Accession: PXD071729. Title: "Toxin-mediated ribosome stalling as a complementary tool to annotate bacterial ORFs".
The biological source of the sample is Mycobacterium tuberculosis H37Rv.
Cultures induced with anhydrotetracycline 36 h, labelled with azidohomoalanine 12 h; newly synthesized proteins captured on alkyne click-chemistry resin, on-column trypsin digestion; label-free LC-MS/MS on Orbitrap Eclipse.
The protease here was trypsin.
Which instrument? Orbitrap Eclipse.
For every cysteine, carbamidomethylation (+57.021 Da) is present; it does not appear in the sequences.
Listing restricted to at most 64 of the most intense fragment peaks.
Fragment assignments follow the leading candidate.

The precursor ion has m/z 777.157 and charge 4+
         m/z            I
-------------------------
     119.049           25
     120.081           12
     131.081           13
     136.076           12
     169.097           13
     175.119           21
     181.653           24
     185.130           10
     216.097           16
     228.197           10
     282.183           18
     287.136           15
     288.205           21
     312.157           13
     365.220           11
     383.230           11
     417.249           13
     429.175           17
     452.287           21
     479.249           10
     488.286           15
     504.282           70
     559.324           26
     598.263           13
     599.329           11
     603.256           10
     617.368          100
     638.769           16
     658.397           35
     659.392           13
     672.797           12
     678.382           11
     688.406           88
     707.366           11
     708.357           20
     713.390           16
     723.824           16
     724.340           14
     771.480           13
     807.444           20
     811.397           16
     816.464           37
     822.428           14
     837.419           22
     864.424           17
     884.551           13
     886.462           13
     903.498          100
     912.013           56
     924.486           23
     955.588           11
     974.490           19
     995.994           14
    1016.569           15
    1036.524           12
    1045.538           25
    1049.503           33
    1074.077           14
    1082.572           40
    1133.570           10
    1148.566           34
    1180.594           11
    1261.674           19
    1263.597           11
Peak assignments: 175.119 (y(1) +R); 288.205 (y(2) +L); 417.249 (y(3) +E); 504.282 (y(4) +S); 617.368 (y(5) +L); 688.406 (y(6) +A); 816.464 (y(7) +Q); 903.498 (y(8) +S); 912.013 (y(16)(2+)); 1082.572 (y(19)(2+) +PED); 995.994 (b(19)(2+)); 1045.538 (b(20)(2+) +V); 886.462 (y(8)-17); 429.175 (b(5)-18); 811.397 (b(9)-18); 924.486 (b(10)-18); 1036.524 (b(20)-18(2+)); 131.081 (a(2)); 169.097 (internal PA); 185.130 (internal AL); 282.183 (internal PAL); 287.136 (internal SQA); 312.157 (internal PDV); 383.230 (internal PALT)
Top candidate: SASSNPALTLPEDPREIPDVISQALSELR 90%
PTMs: none
Calculated mass: 3104.5990 Da
Bonds covered: 12 of 28
Protein: Type 1 encapsulin shell protein (enc, I6WZG6)
Measured neutral mass: 3104.599 Da